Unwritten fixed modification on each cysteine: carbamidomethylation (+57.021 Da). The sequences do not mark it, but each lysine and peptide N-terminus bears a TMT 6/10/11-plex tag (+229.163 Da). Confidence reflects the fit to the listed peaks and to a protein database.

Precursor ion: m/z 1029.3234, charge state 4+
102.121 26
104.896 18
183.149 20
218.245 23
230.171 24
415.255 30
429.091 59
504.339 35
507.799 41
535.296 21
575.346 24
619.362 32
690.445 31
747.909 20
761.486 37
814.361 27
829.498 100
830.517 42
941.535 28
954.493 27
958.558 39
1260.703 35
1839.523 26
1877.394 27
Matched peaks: y2 +QK 504.34, y3 +D 619.36, y5 +PI 829.50, y5++ 415.26, y6 +E 958.56, b4 690.45, b5 +A 761.49, b19++ 1260.70, y6-NH3 941.54, b6-H2O 830.52, tag ion 230.17
Assignment: YIAIASTTVETAEPEKEVEPALELLEPIDQK - uncertain
Neutral mass: 4113.264 Da

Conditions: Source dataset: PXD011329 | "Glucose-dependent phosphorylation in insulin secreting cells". The analysed material came from Rattus norvegicus. Digest: trypsin. Acquisition instrument: LTQ Orbitrap Elite.